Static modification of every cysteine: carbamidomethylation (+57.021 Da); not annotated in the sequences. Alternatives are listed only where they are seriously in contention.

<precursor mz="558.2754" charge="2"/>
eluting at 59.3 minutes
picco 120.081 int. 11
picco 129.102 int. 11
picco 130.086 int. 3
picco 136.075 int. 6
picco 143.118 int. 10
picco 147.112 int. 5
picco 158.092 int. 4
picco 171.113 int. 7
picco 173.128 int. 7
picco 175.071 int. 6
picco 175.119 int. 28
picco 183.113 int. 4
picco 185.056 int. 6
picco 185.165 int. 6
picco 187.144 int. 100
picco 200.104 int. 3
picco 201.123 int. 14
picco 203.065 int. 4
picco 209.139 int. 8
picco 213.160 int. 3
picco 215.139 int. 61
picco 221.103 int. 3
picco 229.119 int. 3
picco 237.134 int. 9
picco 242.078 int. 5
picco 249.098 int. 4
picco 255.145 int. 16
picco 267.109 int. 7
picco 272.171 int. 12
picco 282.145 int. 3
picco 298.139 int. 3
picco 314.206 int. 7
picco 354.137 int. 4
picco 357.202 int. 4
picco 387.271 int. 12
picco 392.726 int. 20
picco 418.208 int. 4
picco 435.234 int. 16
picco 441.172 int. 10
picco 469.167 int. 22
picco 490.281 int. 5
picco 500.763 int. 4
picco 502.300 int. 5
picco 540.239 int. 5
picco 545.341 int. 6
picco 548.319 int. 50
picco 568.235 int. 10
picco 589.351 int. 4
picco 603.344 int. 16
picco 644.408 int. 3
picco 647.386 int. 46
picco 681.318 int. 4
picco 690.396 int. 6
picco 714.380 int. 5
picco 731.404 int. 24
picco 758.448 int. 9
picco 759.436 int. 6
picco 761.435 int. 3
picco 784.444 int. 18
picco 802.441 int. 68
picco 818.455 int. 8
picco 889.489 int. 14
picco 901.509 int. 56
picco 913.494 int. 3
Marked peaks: {"immonium Y": 136.075, "y_1-NH3": 158.092, "a_2": 175.071, "y_1": 175.119, "b_2-H2O": 185.056, "b_2": 203.065, "y_2-NH3": 255.145, "y_2": 272.171, "int. SEH": 354.137, "y_6(2+)": 392.726, "y_3-NH3": 418.208, "y_3": 435.234, "a_4": 441.172, "b_4": 469.167, "y_8(2+)": 500.763, "a_5": 540.239, "y_4": 548.319, "b_5": 568.235, "y_5": 647.386, "b_6": 681.318, "y_6": 784.444, "y_7": 913.494}
Candidates:
1) DSEHVIYPR | 99%
Modified residues: none
Calculated mass: 1114.5407 Da
Precursor error: -4.0 ppm
Share of listed intensity explained: 35%
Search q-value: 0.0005
Taxon: Cupriavidus metallidurans
Measured neutral mass: 1114.536 Da
Termini: one end was not made by the enzyme
Order taken from the database: none

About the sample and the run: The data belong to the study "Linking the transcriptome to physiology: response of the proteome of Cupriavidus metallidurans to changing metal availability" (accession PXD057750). The specimen is from Cupriavidus metallidurans CH34. Experimental condition: medium: Tris-buffered mineral salt medium with sodium gluconate. The proteins were cleaved with trypsin. The peptide ions were fragmented by HCD; the mass spectrometer was Orbitrap Exploris 480.